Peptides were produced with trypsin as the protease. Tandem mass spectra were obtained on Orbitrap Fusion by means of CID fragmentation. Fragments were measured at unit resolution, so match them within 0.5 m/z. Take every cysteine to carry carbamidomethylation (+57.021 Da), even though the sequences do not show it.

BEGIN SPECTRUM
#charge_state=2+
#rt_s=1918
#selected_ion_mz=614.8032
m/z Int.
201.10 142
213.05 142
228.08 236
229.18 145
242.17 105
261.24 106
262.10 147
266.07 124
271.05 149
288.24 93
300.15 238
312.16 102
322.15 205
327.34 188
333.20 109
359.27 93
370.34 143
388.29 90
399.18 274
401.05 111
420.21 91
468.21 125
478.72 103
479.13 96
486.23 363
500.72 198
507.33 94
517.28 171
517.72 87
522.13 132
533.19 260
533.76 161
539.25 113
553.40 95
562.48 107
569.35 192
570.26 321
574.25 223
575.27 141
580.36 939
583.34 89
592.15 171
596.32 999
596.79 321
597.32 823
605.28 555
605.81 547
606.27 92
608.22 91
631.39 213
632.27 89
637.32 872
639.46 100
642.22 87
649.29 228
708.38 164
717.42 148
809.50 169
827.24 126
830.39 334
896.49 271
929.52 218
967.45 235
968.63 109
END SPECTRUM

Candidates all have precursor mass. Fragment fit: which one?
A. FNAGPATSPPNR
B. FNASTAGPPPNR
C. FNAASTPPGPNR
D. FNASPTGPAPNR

Answer: B
Matched b and y ion counts: 6 for A, 11 for B, 6 for C and 7 for D.

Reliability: confident
Annotation: 580.36 -> y5 | 637.32 -> y6 | 605.81 -> parent-H2O++ | 896.49 -> y9 | 967.45 -> y10 | 649.29 -> b7 | 574.25 -> b6-H2O | 809.50 -> y8 | 708.38 -> y7 | 262.10 -> b2 | 333.20 -> b3 | 968.63 -> y10 13C | 420.21 -> b4